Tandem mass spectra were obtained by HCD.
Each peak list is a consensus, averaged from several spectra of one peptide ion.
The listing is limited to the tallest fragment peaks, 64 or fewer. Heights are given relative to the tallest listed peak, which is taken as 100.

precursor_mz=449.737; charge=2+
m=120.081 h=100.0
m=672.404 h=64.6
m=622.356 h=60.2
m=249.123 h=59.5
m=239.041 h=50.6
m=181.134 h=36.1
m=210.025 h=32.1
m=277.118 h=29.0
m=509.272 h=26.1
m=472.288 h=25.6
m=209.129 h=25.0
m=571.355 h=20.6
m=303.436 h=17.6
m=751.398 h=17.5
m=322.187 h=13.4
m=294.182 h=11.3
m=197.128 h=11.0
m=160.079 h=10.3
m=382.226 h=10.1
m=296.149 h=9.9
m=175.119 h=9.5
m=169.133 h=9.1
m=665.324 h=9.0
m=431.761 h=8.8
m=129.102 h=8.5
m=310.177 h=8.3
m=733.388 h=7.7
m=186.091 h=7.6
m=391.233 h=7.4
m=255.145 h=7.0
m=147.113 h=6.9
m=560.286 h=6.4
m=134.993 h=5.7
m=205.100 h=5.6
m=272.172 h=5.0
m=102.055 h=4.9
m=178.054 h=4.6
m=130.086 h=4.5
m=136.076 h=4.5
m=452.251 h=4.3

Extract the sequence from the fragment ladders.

The neutral mass of the precursor (m/z 449.737, 2+) is 897.459 Da.

Take water plus a proton (19.018) as the start and read the y series from the C-terminus:
y1 147.113: +128.095 = K
y2 294.182: +147.069 = F
y4 452.251: +158.069 = a gap (could be A + S, or G + T, in either order)
y5 509.272: +57.021 = G
y6 622.356: +113.084 = L/I
y7 751.398: +129.042 = E
The gap from the last y ion to the whole peptide (MH+) is 147.07, which corresponds to F

Reading, N- to C-terminus: FELG[gap 158.069]FK (unresolved stretches are given as masses). Read L as L or I.

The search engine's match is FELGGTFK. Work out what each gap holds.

The gap of 158.069 is GT, calculated 158.069.
Peptide mass: 897.460 Da (calculated).

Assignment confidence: 0.99
Marked peaks:
immonium F 120.081
y6 622.356
a2 249.123
b2 277.118
y5 509.272
y7 751.398
y2 294.182
y1-H2O 129.102
y7-H2O 733.388
y1 147.113
immonium E 102.055
y1-NH3 130.086
y4 452.251